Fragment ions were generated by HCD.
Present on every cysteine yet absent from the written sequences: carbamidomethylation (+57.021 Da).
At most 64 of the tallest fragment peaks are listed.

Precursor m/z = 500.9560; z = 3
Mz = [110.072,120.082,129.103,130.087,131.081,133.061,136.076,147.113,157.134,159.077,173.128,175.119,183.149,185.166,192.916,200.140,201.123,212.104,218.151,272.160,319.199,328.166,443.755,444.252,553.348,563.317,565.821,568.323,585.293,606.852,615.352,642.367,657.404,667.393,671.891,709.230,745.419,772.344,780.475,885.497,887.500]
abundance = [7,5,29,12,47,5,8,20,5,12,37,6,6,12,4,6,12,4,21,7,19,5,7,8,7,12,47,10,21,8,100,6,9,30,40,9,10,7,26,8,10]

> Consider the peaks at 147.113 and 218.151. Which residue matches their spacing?
Measured gap 71.038 versus residue mass 71.037: a match to alanine (A).

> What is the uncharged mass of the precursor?
The value is 1499.846 Da, the product of (m/z − 1.00728) and 3.

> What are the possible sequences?
SAIVSRPLNPFTAK
Confidence in the match: secure
Not ruled out: nothing close

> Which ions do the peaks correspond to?
147.113 (y1); 218.151 (y2); 319.199 (y3); 563.317 (y5); 887.500 (y8); 444.252 (y8(2+)); 565.821 (y10(2+)); 615.352 (y11(2+)); 671.891 (y12(2+)); 159.077 (b2); 272.160 (b3); 642.367 (b12(2+)); 129.103 (y1-18); 130.087 (y1-17); 200.140 (y2-18); 201.123 (y2-17); 606.852 (y11-17(2+)); 131.081 (a2); 212.104 (internal-NP); 120.082 (imm(F))

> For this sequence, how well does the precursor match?
The theoretical m/z is 500.9559, which gives an error of +0.1 ppm.